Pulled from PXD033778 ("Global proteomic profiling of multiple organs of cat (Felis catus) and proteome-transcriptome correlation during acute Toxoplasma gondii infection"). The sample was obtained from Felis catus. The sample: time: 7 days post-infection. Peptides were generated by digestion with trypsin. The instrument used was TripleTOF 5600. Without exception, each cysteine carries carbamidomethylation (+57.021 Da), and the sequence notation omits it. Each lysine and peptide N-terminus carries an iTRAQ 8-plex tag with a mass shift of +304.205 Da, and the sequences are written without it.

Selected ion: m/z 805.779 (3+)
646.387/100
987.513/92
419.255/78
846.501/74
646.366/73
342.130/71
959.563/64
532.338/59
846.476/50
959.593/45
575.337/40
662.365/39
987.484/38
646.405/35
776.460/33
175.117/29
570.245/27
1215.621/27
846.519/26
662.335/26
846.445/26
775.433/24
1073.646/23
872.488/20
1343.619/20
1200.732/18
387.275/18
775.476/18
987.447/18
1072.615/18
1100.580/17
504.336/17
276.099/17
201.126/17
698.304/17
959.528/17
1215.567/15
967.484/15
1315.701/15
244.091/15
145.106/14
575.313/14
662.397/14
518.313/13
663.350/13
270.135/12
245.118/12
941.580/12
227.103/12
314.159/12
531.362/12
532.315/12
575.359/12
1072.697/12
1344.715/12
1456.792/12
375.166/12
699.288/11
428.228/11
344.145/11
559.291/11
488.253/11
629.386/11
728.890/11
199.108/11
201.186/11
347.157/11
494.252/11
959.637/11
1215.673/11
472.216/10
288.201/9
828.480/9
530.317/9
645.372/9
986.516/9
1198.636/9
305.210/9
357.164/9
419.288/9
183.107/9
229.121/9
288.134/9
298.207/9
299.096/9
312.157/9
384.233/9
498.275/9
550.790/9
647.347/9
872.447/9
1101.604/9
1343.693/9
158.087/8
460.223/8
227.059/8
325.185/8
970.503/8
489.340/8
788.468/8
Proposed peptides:
#1 NLNPEDIDQLIAISGMVIR, 99%
Modified residues: only the fixed ones
Chemical formula: C98[13C]7H179N28[15N]O33S
Monoisotopic mass: 2414.3146 Da
Share of listed intensity explained: 42%
Bond coverage: 16 of 18
Protein's organism: Felis catus
Peak labels:
| m/z | ion |
|---|---|
| 175.117 | y1 |
| 276.099 | SGM internal |
| 288.201 | y2 |
| 342.130 | PED internal |
| 344.145 | DID internal |
| 387.275 | y3 |
| 419.255 | b1 |
| 504.336 | a2 |
| 518.313 | y4 |
| 532.338 | b2 |
| 570.245 | PEDID internal |
| 575.337 | y5 |
| 646.387 | b3 |
| 662.365 | y6 |
| 698.304 | PEDIDQ internal |
| 828.480 | y8-18 |
| 846.476 | y8 |
| 872.488 | b5 |
| 959.563 | y9 |
| 987.513 | b6 |
| 1100.580 | b7 |
| 1200.732 | y11 |
| 1215.621 | b8 |
| 1343.693 | b9 |